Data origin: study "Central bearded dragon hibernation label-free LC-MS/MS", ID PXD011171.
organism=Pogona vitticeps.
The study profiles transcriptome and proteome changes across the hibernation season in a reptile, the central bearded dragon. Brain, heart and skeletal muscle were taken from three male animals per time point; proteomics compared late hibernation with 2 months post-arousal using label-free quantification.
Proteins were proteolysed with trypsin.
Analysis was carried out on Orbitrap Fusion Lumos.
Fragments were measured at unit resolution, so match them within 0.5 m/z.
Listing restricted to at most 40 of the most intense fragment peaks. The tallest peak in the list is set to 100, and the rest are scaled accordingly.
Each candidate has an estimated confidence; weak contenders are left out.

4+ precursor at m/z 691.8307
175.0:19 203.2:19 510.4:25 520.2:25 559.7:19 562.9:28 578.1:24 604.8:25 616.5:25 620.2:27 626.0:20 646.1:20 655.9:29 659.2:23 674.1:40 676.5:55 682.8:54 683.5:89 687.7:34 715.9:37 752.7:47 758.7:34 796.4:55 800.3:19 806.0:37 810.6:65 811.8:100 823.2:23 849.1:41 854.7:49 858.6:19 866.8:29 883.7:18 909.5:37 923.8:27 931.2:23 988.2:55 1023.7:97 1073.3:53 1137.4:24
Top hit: TTEC(cam)QVAELIHQDDSKILYC(cam)NAR
Probability correct: 99%
Mods: carbamidomethylation on C4 and carbamidomethylation on C20
Molecular formula: C115H186N34O41S2
Calculated monoisotopic mass: 2763.2956 Da
Error: -0.7 ppm
Matched intensity: 66%
Cleavages seen: 14 of 22
Protein match: exo-alpha-sialidase (LOC110078166, A0ABM5FVW9)
Protein's organism: Pogona vitticeps
Precursor neutral mass: 2763.294 Da
Order not shown by the fragments: E3-C4, H11-D14, S15-K16, C20-A22
What each peak is: 175.0 [y1+] | 520.2 [y4+] | 683.5 [y5+] | 796.4 [y6+] | 909.5 [y7+] | 562.9 [y9++] | 810.6 [y13++] | 866.8 [y14++] | 923.8 [y15++] | 988.2 [y16++] | 659.2 [y16+++] | 1023.7 [y17++] | 682.8 [y17+++] | 1073.3 [y18++] | 715.9 [y18+++] | 1137.4 [y19++] | 758.7 [y19+++] | 854.7 [y21+++] | 203.2 [b2+] | 620.2 [b5+] | 811.8 [y20+++ or b14-H2O++] | 687.7 [p-H2O++++]